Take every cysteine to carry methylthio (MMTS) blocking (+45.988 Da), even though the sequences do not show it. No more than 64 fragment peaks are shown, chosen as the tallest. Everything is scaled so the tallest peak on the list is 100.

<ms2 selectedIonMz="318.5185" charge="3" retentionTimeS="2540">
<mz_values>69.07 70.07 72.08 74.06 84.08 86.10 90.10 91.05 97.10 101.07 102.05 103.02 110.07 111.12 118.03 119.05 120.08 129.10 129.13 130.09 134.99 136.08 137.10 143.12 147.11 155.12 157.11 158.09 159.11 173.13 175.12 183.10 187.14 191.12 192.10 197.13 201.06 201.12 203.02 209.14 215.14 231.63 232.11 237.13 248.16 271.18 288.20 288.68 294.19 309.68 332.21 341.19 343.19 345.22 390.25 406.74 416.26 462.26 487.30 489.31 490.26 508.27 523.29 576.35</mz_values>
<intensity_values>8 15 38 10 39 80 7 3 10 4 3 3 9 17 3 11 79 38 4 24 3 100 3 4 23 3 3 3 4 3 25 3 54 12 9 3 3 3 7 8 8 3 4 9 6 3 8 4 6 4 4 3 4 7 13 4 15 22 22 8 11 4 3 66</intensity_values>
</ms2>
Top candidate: YTISVSKR, 0.95
Calculated mass: 952.5342 Da
Precursor error: -0.5 ppm
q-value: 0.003
From protein: Tricalbin-1 (TCB1, Q12466)
Position in protein: 1119-1126
Protein's organism: Saccharomyces cerevisiae
Measured neutral mass: 952.534 Da
Peaks accounted for: 136.08 [Y immonium], 86.10 [L/I immonium], 576.35 [y5], 84.08 [K-NH3 immonium], 72.08 [V immonium], 175.12 [y1], 390.25 [y3], 74.06 [T immonium], 489.31 [y4], 345.22 [y6++], 288.68 [y5++], 158.09 [y1-NH3], 157.11 [y1-H2O]

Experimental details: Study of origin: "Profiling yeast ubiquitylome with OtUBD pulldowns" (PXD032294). The sample was taken from Saccharomyces cerevisiae. Sample conditions: material: whole cell lysate, affinity pulldown eluate; medium: YPD; time: mid-exponential phase. Proteins were proteolysed with trypsin. MS used: Q Exactive.